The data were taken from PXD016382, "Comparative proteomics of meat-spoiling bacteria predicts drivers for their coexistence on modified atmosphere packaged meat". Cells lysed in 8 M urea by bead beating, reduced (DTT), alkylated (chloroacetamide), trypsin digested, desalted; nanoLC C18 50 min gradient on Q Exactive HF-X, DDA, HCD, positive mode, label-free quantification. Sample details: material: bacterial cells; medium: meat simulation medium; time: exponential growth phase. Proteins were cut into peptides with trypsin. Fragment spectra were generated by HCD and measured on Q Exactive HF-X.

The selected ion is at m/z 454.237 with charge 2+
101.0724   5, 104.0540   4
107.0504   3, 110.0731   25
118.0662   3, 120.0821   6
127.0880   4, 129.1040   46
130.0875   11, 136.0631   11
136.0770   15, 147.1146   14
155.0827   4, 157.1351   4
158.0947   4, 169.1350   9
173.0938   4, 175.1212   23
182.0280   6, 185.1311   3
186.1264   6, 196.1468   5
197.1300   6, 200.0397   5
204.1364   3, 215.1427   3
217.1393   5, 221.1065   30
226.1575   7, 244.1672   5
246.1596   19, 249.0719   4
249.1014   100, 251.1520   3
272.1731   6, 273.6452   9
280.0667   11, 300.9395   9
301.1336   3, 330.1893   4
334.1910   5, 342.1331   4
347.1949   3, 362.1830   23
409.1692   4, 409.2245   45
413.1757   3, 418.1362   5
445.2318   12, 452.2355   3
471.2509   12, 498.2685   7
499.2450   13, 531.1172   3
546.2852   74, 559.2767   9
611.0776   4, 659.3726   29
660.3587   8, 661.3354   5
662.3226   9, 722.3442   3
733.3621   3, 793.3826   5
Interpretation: [-17.0265]-QHLHYAR
Estimated confidence: 99%
Monoisotopic mass: 906.4460 Da; Explained intensity: 61%; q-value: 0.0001; From protein: Helix-turn-helix transcriptional regulator (KII88_08650, A0AB35G0Y9)
Fragment ions: immonium Q 101.0724, immonium H 110.0731, immonium Y 136.0770, y1-NH3 158.0947, y1 175.1212, a2 221.1065, y2 246.1596, b2 249.1014, HL internal 251.1520, y4 2+ 273.6452, HY internal 301.1336, y5 2+ 330.1893, a3 334.1910, b3 362.1830, y3 409.2245, parent-H2O 2+ 445.2318, a4 471.2509, b4 499.2450, y4 546.2852, y5 659.3726